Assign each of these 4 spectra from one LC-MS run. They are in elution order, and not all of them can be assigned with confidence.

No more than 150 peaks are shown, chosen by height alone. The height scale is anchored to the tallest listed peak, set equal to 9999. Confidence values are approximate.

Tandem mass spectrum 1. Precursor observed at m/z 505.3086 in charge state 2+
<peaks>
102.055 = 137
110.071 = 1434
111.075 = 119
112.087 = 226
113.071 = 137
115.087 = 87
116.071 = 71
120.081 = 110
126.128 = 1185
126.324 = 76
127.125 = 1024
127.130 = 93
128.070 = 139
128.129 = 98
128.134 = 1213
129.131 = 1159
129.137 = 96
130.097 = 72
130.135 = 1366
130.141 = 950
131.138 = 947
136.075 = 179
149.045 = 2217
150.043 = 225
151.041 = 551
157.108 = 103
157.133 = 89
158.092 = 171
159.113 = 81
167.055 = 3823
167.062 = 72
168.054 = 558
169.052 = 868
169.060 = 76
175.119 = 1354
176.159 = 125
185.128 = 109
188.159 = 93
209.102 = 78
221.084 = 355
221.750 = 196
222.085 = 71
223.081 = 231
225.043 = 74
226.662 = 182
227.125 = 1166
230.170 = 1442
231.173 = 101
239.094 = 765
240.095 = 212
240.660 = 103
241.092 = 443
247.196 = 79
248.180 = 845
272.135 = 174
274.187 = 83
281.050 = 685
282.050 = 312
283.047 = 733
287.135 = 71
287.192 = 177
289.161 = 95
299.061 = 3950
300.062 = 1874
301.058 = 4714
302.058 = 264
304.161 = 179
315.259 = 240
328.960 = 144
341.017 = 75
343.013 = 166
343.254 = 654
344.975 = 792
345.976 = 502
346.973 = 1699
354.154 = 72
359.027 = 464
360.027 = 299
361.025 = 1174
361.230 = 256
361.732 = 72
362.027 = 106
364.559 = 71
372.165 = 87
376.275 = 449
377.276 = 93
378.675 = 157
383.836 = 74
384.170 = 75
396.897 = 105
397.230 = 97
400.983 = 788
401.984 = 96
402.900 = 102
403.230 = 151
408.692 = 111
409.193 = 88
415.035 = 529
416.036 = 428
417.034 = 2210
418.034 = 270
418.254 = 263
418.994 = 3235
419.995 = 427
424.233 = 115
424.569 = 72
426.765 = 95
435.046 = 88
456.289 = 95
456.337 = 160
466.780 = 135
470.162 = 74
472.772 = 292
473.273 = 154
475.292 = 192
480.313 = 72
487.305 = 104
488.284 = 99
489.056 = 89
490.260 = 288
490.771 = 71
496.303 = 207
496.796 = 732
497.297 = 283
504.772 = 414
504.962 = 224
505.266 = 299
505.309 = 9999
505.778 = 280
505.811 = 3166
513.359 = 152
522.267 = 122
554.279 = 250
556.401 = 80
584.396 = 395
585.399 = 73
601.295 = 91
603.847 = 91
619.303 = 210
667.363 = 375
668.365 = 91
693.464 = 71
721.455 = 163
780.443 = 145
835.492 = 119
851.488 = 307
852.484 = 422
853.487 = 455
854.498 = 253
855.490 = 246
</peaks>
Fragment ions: 175.119 = y1 +R; 289.161 = y2 +N; 554.279 = y5 +GAH; 667.363 = y6 +L; 343.254 = b1 +(tmt)-L; 456.337 = b2 +L; 513.359 = b3 +G; 584.396 = b4 +A; 721.455 = b5 +H; 361.230 = b5++; 835.492 = b6 +N; 418.254 = b6++; 157.108 = y1-H2O; 158.092 = y1-NH3; 272.135 = y2-NH3; 315.259 = a1; 556.401 = a4; 693.464 = a5; 496.303 = parent-H2O++; 496.796 = parent-NH3++; 505.309 = parent++; 110.071 = H immonium; 112.087 = R-NH3 immonium; 230.170 = intact tag; 126.128 = reporter ion; 127.125 = reporter ion; 127.130 = reporter ion; 128.129 = reporter ion; 128.134 = reporter ion; 129.131 = reporter ion; 129.137 = reporter ion; 130.135 = reporter ion; 130.141 = reporter ion; 131.138 = reporter ion; 111.075 = H immonium 13C; 231.173 = intact tag 13C; 361.732 = b5++ 13C; 497.297 = parent-NH3++ 13C; 505.811 = parent++ 13C; 585.399 = b4 13C; 668.365 = y6 13C
Candidate sequences:
#1 (tmt)-LLGAHNR: 65%

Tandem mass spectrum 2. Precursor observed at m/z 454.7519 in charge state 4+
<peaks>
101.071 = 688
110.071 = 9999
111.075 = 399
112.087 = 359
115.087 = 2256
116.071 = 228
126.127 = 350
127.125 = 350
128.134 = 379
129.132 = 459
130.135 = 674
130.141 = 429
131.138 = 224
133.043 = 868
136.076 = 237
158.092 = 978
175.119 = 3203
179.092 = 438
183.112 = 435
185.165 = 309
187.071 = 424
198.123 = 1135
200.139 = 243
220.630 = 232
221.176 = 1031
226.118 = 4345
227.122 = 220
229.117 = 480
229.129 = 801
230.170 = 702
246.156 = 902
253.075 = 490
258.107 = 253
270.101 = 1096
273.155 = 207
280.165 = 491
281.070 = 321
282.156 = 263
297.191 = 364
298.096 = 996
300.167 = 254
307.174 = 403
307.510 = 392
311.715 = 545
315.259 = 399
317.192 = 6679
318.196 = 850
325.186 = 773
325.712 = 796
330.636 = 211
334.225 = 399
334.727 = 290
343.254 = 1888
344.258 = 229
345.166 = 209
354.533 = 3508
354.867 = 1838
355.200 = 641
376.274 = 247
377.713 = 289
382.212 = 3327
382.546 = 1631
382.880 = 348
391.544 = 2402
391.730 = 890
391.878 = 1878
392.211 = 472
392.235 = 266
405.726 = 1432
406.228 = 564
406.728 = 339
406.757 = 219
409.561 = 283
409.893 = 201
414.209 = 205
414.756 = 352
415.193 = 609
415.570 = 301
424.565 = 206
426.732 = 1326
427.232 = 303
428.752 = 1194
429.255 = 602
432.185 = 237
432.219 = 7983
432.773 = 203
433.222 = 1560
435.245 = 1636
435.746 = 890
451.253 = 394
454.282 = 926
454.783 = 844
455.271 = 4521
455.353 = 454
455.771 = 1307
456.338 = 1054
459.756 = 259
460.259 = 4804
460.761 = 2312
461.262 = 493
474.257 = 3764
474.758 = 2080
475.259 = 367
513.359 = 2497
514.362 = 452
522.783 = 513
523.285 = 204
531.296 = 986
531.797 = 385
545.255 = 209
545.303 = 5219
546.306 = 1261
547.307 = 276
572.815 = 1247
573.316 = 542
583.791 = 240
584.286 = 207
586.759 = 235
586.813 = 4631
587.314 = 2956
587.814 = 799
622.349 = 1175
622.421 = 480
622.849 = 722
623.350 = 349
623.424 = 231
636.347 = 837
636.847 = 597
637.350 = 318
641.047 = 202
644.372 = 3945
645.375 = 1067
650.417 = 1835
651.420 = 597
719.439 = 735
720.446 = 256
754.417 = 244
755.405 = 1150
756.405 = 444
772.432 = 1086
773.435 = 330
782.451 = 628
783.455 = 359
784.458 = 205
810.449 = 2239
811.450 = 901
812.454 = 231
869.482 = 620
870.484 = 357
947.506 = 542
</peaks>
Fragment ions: 175.119 = y1 +R; 246.156 = y2 +A; 317.192 = y3 +A; 432.219 = y4 +D; 545.303 = y5 +L; 273.155 = y5++; 644.372 = y6 +V; 772.432 = y7 +Q; 869.482 = y8 +P; 435.245 = y8++; 583.791 = y10++ +C(cam)H; 343.254 = b1 +(tmt)-L; 513.359 = b3 +LG; 650.417 = b4 +H; 325.712 = b4++; 810.449 = b5 +C(cam); 405.726 = b5++; 947.506 = b6 +H; 474.257 = b6++; 522.783 = b7++ +P; 586.813 = b8++ +Q; 391.544 = b8+++; 636.347 = b9++ +V; 424.565 = b9+++; 158.092 = y1-NH3; 229.129 = y2-NH3; 300.167 = y3-NH3; 414.209 = y4-H2O; 415.193 = y4-NH3; 754.417 = y7-H2O; 755.405 = y7-NH3; 377.713 = y7-H2O++; 426.732 = y8-NH3++; 315.259 = a1; 622.421 = a4; 782.451 = a5; 187.071 = int(DA); 198.123 = int(PQ-CO); 226.118 = int(PQ); 229.117 = int(LD); 258.107 = int(DAA); 270.101 = int(HC(cam)-CO); 298.096 = int(HC(cam)); 325.186 = int(PQV); 101.071 = Q immonium; 110.071 = H immonium; 112.087 = R-NH3 immonium; 133.043 = C(cam) immonium; 230.170 = intact tag; 126.127 = reporter ion; 127.125 = reporter ion; 128.134 = reporter ion; 129.132 = reporter ion; 130.135 = reporter ion; 130.141 = reporter ion; 131.138 = reporter ion; 111.075 = H immonium 13C; 227.122 = int(PQ) 13C; 318.196 = y3 13C; 344.258 = b1 13C; 391.878 = b8+++ 13C; 392.211 = b8+++ 13C2; 406.228 = b5++ 13C; 406.728 = b5++ 13C2; 427.232 = y8-NH3++ 13C; 433.222 = y4 13C; 435.746 = y8++ 13C; 474.758 = b6++ 13C; 475.259 = b6++ 13C2; 514.362 = b3 13C; 523.285 = b7++ 13C; 546.306 = y5 13C; 547.307 = y5 13C2; 587.314 = b8++ 13C; 587.814 = b8++ 13C2; 623.424 = a4 13C; 636.847 = b9++ 13C; 637.350 = b9++ 13C2; 645.375 = y6 13C; 651.420 = b4 13C; 756.405 = y7-NH3 13C; 773.435 = y7 13C; 783.455 = a5 13C; 784.458 = a5 13C2; 811.450 = b5 13C; 812.454 = b5 13C2; 870.484 = y8 13C
Candidate sequences:
#1 (tmt)-LLGHC(cam)HPQVLDAAR: 99%
Mods: a TMT 6/10/11-plex tag on the N-terminus and carbamidomethylation on C5
Bond coverage: 12 of 13
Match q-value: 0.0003
Protein match: Glutamate-1-semialdehyde 2,1-aminomutase (hemL, A0A6P1ZE28)
Termini: one end was not made by the enzyme

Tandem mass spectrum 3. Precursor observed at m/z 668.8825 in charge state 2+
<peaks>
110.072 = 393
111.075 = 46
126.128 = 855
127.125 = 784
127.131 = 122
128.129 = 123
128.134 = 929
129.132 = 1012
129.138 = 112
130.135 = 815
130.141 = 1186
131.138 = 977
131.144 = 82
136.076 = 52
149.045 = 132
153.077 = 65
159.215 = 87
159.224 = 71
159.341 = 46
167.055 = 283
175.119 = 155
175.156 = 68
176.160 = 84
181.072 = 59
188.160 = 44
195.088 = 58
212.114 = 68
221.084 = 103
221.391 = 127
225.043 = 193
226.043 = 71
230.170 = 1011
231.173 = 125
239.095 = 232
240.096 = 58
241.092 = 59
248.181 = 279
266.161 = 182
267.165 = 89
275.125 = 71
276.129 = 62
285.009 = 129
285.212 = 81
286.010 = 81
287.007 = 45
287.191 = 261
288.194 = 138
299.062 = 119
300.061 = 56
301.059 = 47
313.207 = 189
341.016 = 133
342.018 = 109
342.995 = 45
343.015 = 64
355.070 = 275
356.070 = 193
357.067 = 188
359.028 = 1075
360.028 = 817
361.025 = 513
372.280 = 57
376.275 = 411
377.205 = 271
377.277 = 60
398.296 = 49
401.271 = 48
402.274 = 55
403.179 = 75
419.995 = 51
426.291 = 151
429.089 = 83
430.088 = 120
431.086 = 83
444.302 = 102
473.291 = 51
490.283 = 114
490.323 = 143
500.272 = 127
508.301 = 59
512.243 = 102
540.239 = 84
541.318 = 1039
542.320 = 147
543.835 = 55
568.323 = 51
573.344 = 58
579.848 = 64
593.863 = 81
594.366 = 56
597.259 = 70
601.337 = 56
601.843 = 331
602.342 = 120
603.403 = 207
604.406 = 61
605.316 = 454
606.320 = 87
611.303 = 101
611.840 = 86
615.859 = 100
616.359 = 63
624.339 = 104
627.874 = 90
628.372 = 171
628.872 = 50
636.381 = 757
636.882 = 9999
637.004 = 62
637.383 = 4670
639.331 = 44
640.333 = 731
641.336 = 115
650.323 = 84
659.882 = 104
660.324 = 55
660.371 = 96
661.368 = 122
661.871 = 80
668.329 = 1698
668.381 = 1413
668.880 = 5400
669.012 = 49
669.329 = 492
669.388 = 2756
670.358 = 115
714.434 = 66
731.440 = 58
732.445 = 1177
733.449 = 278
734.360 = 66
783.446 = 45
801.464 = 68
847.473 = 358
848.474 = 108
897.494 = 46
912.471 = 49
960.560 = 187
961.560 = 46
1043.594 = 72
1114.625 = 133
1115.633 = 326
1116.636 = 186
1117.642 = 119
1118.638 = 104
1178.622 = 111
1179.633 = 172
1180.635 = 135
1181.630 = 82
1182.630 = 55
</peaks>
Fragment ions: 376.275 = y1 +K(tmt); 490.323 = y2 +N; 603.403 = y3 +L; 732.445 = y4 +E; 847.473 = y5 +N(deam); 960.560 = y6 +L; 377.205 = b1 +(tmt)-M(ox); 605.316 = b3 +LN(deam); 734.360 = b4 +E; 473.291 = y2-NH3; 714.434 = y4-H2O; 426.291 = b2-CH4SO; 541.318 = b3-CH4SO; 670.358 = b4-CH4SO; 783.446 = b5-CH4SO; 897.494 = b6-CH4SO; 636.882 = parent-CH4SO++; 659.882 = parent-H2O++; 660.371 = parent-NH3++; 668.880 = parent++; 230.170 = intact tag; 126.128 = reporter ion; 127.125 = reporter ion; 127.131 = reporter ion; 128.129 = reporter ion; 128.134 = reporter ion; 129.132 = reporter ion; 129.138 = reporter ion; 130.135 = reporter ion; 130.141 = reporter ion; 131.138 = reporter ion; 131.144 = reporter ion; 231.173 = intact tag 13C; 377.277 = y1 13C; 542.320 = b3-CH4SO 13C; 604.406 = y3 13C; 606.320 = b3 13C; 637.383 = parent-CH4SO++ 13C; 669.388 = parent++ 13C; 733.449 = y4 13C; 848.474 = y5 13C; 961.560 = y6 13C
Candidate sequences:
#1 (tmt)-M(ox)LN(deam)ELNK(tmt): 90%
Mods: a TMT 6/10/11-plex tag on the N-terminus, oxidation on M1, deamidation on N3 and a TMT 6/10/11-plex tag on K7
Bond coverage: 6 of 6
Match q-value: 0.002

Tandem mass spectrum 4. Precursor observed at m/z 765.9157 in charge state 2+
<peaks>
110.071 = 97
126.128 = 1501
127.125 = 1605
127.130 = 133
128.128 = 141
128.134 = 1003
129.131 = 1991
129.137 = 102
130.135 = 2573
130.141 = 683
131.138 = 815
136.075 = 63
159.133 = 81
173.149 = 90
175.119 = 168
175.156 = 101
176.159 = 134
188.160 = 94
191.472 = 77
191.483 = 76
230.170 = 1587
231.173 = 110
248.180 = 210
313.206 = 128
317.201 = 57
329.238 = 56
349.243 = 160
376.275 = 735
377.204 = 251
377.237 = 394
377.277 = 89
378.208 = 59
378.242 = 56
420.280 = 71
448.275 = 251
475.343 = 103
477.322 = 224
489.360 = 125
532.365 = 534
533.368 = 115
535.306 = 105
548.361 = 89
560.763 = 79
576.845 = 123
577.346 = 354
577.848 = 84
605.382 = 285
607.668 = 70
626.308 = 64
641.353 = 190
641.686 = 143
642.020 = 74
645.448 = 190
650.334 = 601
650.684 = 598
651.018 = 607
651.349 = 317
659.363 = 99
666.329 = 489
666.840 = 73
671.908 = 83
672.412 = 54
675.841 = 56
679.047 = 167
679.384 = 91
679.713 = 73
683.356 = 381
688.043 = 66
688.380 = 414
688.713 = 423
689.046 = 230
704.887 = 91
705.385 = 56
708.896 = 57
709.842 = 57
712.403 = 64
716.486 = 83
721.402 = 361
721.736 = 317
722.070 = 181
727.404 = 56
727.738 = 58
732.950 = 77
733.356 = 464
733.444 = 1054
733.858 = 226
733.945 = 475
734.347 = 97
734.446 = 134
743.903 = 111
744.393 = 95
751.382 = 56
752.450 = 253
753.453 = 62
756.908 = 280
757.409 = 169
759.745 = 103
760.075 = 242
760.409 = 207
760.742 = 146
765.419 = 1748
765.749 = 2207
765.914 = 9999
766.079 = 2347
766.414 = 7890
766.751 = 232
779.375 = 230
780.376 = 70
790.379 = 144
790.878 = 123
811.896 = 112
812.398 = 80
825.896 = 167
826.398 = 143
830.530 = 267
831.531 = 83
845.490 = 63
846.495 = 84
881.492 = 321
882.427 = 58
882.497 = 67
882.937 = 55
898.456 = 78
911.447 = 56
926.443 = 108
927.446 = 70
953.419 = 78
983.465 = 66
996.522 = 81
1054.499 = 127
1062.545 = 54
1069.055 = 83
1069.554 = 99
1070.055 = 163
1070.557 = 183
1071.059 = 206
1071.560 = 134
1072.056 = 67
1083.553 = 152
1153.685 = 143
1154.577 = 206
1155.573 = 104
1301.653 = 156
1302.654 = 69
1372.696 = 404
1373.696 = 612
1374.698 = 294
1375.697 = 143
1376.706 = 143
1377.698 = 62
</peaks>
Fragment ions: 376.275 = y1 +K(tmt); 477.322 = y2 +T; 548.361 = y3 +A; 605.382 = y4 +G; 752.450 = y5 +F; 881.492 = y6 +E; 996.522 = y7 +D; 1083.553 = y8 +S; 1154.577 = y9 +A; 377.237 = b1 +(tmt)-F; 448.275 = b2 +A; 535.306 = b3 +S; 650.334 = b4 +D; 779.375 = b5 +E; 926.443 = b6 +F; 983.465 = b7 +G; 1054.499 = b8 +A; 349.243 = a1; 420.280 = a2; 751.382 = a5; 756.908 = parent-H2O++; 765.914 = parent++; 230.170 = intact tag; 126.128 = reporter ion; 127.125 = reporter ion; 127.130 = reporter ion; 128.128 = reporter ion; 128.134 = reporter ion; 129.131 = reporter ion; 129.137 = reporter ion; 130.135 = reporter ion; 130.141 = reporter ion; 131.138 = reporter ion; 231.173 = intact tag 13C; 377.277 = y1 13C; 378.242 = b1 13C; 753.453 = y5 13C; 757.409 = parent-H2O++ 13C; 766.414 = parent++ 13C; 780.376 = b5 13C; 882.497 = y6 13C; 927.446 = b6 13C; 1155.573 = y9 13C
Candidate sequences:
#1 (tmt)-FASDEFGATK(tmt): 99%
Mods: a TMT 6/10/11-plex tag on the N-terminus and a TMT 6/10/11-plex tag on K10
Bond coverage: 9 of 9
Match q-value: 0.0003
Protein match: ABC transporter substrate-binding protein (DQK91_13695, A0A6P1ZF97)
Termini: one end was not made by the enzyme

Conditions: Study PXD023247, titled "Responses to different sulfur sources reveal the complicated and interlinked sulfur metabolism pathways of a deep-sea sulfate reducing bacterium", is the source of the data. The sample under study is from Oceanidesulfovibrio marinus. The sample: run type: fraction series; strain: CS1; material: cells. The proteins had been digested by trypsin. These are HCD spectra acquired on Q Exactive Plus.